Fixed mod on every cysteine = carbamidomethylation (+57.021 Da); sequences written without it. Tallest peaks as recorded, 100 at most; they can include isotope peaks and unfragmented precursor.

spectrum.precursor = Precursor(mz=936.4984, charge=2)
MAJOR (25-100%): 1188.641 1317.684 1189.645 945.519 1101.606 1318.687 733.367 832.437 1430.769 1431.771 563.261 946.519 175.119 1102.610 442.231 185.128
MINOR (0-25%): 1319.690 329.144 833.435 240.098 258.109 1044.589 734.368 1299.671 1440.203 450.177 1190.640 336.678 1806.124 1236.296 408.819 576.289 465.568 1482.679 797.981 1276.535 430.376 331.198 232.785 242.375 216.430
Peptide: IAEQLESGVIVAVICDR 0.99
Monoisotopic mass: 1870.9822 Da; Precursor error: -0.0 ppm; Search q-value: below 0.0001; Organism: Flavobacterium johnsoniae
Annotated peaks: 175.119 y1 | 185.128 b2 | 240.098 int(EQ-H2O) | 258.109 int(EQ) | 329.144 int(AEQ) | 442.231 b4 | 450.177 y3 | 563.261 y4 | 733.367 y6 | 734.368 y6 13C | 832.437 y7 | 833.435 y7 13C | 945.519 y8 | 946.519 y8 13C | 1044.589 y9 | 1101.606 y10 | 1102.610 y10 13C | 1188.641 y11 | 1189.645 y11 13C | 1190.640 y11 13C2 | 1299.671 y12-H2O | 1317.684 y12 | 1318.687 y12 13C | 1319.690 y12 13C2 | 1430.769 y13 | 1431.771 y13 13C

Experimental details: The biological source of the sample is Flavobacterium johnsoniae UW101. The sample: strain: UW101; extract: SDS-PAGE gel bands, trypsin digest. Digestion of the proteins employed trypsin. Recorded on Orbitrap Fusion Lumos.